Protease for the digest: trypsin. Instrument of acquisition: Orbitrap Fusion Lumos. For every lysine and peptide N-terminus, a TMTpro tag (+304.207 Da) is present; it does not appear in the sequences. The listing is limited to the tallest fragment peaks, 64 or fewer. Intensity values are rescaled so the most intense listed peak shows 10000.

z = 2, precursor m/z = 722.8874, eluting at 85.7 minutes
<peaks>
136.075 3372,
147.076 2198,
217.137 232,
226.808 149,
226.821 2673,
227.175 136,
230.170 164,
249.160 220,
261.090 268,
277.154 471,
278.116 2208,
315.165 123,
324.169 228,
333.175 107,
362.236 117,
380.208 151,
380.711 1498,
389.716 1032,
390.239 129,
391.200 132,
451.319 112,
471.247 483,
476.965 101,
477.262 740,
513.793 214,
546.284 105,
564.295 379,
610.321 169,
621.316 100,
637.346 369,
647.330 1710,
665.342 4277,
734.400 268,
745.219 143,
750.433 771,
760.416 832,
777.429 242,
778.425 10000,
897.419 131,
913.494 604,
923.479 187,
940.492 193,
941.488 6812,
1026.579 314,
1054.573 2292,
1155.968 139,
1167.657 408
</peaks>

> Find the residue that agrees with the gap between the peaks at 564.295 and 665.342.
Observed 101.047, residue mass 101.048, matched to threonine (T).

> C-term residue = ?
That is glutamine (Q).

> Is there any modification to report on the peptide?
No, none.

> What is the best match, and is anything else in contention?
GDSTIYLLMQ (confidence 99%)

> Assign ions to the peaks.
{"136.075": "Y immonium", "147.076": "y1", "227.175": "LL internal", "249.160": "IY-CO internal", "261.090": "y2-NH3", "277.154": "IY internal", "278.116": "y2", "362.236": "b1", "390.239": "IYL internal", "391.200": "y3", "477.262": "b2", "546.284": "b3-H2O", "564.295": "b3", "637.346": "a4", "647.330": "b4-H2O", "665.342": "b4", "750.433": "a5", "760.416": "b5-H2O", "778.425": "b5", "913.494": "a6", "923.479": "b6-H2O", "941.488": "b6", "1026.579": "a7", "1054.573": "b7", "1167.657": "b8"}

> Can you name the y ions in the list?
y1, y2 and y3.